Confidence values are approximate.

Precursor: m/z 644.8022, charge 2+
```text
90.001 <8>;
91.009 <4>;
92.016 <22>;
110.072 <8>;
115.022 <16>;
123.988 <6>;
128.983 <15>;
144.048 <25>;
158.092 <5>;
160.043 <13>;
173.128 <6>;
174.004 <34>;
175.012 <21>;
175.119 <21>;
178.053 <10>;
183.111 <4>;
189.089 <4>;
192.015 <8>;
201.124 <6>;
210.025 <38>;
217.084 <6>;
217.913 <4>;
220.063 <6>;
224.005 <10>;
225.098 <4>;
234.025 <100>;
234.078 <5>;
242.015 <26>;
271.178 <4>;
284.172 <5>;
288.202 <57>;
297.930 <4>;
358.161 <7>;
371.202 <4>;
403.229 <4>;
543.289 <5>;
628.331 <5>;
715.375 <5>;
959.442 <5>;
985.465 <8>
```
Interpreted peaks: 110.072 [H immonium], 173.128 [a2], 201.124 [b2], 284.172 [y2], 628.331 [y6], 715.375 [y7], 959.442 [y9], 371.202 [y3], 183.111 [b2-H2O]
Matches:
  ISEDESSGLSHK: 90%
Mods: none | Formula: C52H85N15O23 | Precursor mass error: -3.4 ppm | Share of listed intensity explained: 9% | Cleavages seen: 6 of 11 | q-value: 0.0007 | Species: Mus musculus | Order taken from the database: I1-S2, D4-E5, S7-L9, H11-K12

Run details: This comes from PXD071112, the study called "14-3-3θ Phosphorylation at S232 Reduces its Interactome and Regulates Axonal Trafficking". This one is from Mus musculus. Conditions of this sample: material: cerebral cortex; genotype: 14-3-3θ S232A knock-in; sex: male; time: 3 months of age; extract: anti-14-3-3θ immunoprecipitation. Proteins were proteolysed with trypsin. Spectra were recorded on LTQ Orbitrap Velos using HCD fragmentation.